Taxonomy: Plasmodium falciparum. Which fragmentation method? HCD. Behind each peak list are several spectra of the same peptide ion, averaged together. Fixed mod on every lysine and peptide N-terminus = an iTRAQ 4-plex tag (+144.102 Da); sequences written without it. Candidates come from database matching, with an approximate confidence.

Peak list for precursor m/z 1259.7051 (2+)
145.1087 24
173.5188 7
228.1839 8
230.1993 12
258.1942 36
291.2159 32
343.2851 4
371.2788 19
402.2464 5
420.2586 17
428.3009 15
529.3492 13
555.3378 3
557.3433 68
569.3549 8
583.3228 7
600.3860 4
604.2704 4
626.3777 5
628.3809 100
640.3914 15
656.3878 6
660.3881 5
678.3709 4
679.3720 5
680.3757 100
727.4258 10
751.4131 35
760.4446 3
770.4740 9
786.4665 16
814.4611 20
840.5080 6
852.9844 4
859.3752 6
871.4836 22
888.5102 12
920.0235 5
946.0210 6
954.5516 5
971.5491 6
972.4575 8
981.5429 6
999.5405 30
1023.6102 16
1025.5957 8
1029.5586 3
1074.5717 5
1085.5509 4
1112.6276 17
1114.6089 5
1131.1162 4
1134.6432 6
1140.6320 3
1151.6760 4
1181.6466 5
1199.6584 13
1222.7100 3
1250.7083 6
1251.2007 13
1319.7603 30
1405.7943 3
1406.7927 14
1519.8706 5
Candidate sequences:
1. LIGEAWGQLSPAQKAPYEK [0.99]
Mods: only the fixed ones; Share of listed intensity explained: 87%; Cleavages seen: 18 of 18; Order not fixed by the main ion series: none
Peak assignments:
cleaved tag 145.1087
a1 230.1993
b1 258.1942
y1 291.2159
a2 343.2851
b2 371.2788
y2-18 402.2464
y2 420.2586
b3 428.3009
a4 529.3492
b4 557.3433
internal PAQK 569.3549
y3 583.3228
a5 600.3860
b5 628.3809
internal PAQKA 640.3914
y9^2+ 660.3881
y4 680.3757
y5 751.4131
y11^2+ 760.4446
a6 786.4665
b6 814.4611
y13^2+ 852.9844
b7 871.4836
b15^2+ 920.0235
y14^2+ 946.0210
a8 971.5491
y15^2+ 981.5429
b8 999.5405
y6 1023.6102
y17^2+ 1074.5717
b9 1112.6276
b18^2+ 1114.6089
y18^2+ 1131.1162
y7-17 1134.6432
y7 1151.6760
b10-18 1181.6466
b10 1199.6584
y8 1222.7100
precursor-18^2+ 1250.7083
precursor-17^2+ 1251.2007
y9 1319.7603
y10 1406.7927
y11 1519.8706